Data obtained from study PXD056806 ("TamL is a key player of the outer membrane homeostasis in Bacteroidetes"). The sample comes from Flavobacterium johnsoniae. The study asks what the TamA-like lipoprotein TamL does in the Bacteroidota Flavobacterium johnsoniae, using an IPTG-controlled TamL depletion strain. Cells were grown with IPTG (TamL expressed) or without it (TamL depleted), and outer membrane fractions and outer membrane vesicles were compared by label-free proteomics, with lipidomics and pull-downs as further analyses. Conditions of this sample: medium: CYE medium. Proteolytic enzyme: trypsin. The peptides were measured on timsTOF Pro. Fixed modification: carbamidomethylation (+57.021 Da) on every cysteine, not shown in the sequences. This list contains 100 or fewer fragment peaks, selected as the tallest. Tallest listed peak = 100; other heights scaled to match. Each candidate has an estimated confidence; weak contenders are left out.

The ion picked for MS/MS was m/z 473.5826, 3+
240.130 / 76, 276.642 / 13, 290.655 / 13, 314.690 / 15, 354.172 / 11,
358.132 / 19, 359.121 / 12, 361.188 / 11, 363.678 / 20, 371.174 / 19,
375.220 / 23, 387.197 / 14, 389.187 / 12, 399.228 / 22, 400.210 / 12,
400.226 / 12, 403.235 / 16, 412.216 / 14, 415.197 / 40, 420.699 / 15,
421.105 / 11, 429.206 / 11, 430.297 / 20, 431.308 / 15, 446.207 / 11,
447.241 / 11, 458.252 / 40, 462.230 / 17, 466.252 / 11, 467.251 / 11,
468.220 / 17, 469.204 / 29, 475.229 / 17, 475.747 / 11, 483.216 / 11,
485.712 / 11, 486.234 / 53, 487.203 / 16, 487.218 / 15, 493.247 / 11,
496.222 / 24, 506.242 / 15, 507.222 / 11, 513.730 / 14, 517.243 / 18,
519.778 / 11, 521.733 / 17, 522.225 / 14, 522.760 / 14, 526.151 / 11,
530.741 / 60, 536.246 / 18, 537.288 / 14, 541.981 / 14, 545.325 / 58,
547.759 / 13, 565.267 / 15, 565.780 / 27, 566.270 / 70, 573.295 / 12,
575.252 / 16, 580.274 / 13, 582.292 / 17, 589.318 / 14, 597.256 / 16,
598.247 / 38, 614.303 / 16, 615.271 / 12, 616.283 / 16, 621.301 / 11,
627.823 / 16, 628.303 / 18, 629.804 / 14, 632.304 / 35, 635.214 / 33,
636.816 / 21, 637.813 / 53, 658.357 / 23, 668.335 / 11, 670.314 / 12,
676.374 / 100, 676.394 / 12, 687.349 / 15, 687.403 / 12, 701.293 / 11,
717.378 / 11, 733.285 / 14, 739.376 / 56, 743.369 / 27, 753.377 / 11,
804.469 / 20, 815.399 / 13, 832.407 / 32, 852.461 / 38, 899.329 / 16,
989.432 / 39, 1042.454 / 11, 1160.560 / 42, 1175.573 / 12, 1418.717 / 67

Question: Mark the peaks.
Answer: 430.297 y4; 545.325 y5 +D; 676.374 y6 +M; 804.469 y7 +K; 467.251 y8++ +E; 486.234 b4; 615.271 b5 +E; 743.369 b6 +K; 989.432 b8 +MD; 530.741 b9++ +A; 580.274 b10++ +V; 636.816 b11++ +L; 658.357 y6-H2O; 458.252 y8-H2O++; 240.130 b2-NH3; 354.172 b3-NH3; 468.220 b4-H2O; 469.204 b4-NH3; 597.256 b5-H2O; 598.247 b5-NH3; 363.678 b6-NH3++; 1042.454 b9-H2O; 521.733 b9-H2O++; 522.225 b9-NH3++; 627.823 b11-H2O++; 628.303 b11-NH3++; 358.132 int QND; 359.121 int NDE; 371.174 int EKM-H2O; 389.187 int EKM; 446.207 int KMDA; 487.218 int NDEK

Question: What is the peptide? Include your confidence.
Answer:
- KQNDEKMDAVLK 99%

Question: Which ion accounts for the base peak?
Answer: The ion y6 accounts for m/z 676.374: the last 6 residues (MDAVLK), charge 1+.

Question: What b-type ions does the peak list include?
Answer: b4, b5, b6, b8, b9, b10 and b11.

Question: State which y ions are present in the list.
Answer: y4, y5, y6, y7 and y8.